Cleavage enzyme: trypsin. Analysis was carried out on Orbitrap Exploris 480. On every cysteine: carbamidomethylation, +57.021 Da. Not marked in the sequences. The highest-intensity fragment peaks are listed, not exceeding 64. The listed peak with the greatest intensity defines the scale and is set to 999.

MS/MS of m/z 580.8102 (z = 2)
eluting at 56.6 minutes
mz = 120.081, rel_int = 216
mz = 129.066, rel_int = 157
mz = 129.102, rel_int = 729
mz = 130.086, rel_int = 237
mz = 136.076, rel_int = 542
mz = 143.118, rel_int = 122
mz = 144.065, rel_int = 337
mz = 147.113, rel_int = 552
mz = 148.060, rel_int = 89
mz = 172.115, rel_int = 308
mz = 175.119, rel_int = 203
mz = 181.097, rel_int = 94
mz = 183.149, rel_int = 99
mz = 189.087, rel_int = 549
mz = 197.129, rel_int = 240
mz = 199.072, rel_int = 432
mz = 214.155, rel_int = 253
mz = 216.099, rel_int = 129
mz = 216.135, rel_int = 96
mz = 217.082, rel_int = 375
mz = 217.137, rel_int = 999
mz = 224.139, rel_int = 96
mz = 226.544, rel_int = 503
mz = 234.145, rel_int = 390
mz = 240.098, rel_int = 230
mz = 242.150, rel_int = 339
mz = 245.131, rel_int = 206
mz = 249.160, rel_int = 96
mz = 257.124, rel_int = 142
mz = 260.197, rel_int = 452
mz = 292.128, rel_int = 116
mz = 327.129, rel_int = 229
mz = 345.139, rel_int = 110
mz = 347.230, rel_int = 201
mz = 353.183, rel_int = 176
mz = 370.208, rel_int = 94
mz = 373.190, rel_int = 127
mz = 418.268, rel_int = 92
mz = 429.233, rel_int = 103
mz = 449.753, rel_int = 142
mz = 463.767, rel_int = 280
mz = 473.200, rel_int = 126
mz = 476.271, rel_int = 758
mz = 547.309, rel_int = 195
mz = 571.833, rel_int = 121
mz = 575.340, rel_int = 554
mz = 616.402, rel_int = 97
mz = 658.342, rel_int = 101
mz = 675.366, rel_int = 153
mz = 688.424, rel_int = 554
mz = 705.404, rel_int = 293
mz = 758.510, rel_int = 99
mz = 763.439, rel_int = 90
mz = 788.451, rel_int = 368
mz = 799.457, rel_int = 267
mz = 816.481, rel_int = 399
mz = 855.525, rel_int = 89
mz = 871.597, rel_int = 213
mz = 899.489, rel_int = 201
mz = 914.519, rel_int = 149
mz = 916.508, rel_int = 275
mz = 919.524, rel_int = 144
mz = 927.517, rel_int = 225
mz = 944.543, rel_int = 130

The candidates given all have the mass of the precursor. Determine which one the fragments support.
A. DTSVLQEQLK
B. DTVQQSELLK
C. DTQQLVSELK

Selected: C, DTQQLVSELK. Matching b and y ions: 4 for A, 4 for B and 10 for C.

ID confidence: secure
Peak labels: 129.102: y1-H2O; 130.086: y1-NH3; 147.113: y1; 189.087: a2; 199.072: b2-H2O; 217.082: b2; 260.197: y2; 327.129: b3-H2O; 345.139: b3; 370.208: int QQL; 429.233: int LVSE; 463.767: y8-H2O(2+); 473.200: b4; 476.271: y4; 575.340: y5; 688.424: y6; 799.457: y7-NH3; 816.481: y7; 927.517: y8-NH3; 944.543: y8
Probably co-isolated: MLQLQAEISK, 2+, precursor 580.82. Ions: 234.145: y2; 245.131: b2; 347.230: y3; 373.190: b3; 547.309: y5; 675.366: y6; 788.451: y7; 916.508: y8